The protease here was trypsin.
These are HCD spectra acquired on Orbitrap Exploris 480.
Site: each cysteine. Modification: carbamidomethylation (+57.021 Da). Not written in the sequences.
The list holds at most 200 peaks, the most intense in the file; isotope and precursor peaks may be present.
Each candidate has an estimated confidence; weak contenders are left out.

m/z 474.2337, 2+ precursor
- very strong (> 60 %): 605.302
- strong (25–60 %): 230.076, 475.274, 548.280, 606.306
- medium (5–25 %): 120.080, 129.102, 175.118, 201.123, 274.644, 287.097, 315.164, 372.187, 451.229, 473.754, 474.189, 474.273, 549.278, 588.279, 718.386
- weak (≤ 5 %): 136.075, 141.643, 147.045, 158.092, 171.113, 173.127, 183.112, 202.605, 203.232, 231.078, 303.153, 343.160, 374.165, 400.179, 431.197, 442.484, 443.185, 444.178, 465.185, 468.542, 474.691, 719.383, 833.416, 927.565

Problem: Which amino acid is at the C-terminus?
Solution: Arginine (R).

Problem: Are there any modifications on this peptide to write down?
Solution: Modifications to report: none.

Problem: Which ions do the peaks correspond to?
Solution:
- y1, 175.118
- y3, 451.229
- y4, 548.280
- y4^2, 274.644
- y5, 605.302
- y5^2, 303.153
- y6, 718.386
- y7, 833.416
- b3, 230.076
- b4, 343.160
- b5, 400.179
- y1-NH3, 158.092
- y5-NH3, 588.279
- a4, 315.164
- a5, 372.187
- LG internal, 171.113
- F immonium, 120.080
- b3 isotope, 231.078
- y5 isotope, 606.306
- y6 isotope, 719.383

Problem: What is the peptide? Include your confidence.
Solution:
* GGDLGPFER - 0.99

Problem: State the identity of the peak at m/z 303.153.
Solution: m/z 303.153 corresponds to y5^2, i.e. the last 5 residues (GPFER), charge 2+.

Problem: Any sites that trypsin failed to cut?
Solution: No missed sites.

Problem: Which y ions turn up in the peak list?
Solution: y1, y3, y4, y5, y6 and y7.